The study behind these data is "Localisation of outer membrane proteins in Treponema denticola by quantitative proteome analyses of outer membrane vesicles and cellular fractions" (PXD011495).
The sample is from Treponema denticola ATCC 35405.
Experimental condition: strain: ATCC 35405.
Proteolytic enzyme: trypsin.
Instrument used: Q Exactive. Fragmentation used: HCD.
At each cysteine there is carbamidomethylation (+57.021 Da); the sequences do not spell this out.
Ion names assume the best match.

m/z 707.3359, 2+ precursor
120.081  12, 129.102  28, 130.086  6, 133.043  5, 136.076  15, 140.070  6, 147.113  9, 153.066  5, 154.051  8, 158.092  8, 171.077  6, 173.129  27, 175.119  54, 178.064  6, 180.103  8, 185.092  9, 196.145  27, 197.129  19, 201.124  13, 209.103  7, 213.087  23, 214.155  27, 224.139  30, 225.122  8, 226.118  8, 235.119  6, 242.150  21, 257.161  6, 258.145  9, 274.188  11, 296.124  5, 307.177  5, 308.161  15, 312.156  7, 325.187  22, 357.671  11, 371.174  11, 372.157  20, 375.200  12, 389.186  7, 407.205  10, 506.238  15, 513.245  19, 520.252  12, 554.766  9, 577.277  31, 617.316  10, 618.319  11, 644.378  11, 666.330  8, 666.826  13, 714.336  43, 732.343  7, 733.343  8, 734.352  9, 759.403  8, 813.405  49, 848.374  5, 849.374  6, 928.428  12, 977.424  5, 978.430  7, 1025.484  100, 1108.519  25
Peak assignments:
175.119	y1 +R
375.200	y3 +AE
506.238	y4 +M
577.277	y5 +A
714.336	y6 +H
357.671	y6(2+)
813.405	y7 +V
407.205	y7(2+)
928.428	y8 +D
1025.484	y9 +P
513.245	y9(2+)
242.150	b2 +QL
389.186	b3 +M(+15.99)
158.092	y1-17
1108.519	y10-64
224.139	b2-18
225.122	b2-17
325.187	b3-64
371.174	b3-18
372.157	b3-17
214.155	a2
185.092	internal PD-28
209.103	internal HA
213.087	internal PD
312.156	internal PDV
520.252	internal PDVHA
Leading candidate: QLM(+15.99)PDVHAMAER (very strong)
Chemical formula: C58H96N18O19S2; Calculated mass: 1412.6541 Da; Matched intensity: 61%; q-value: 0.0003; From protein: Thioredoxin (trxA, Q73PQ3); Residues: 34-45; Taxon: Treponema denticola; Observed mass: 1412.657 Da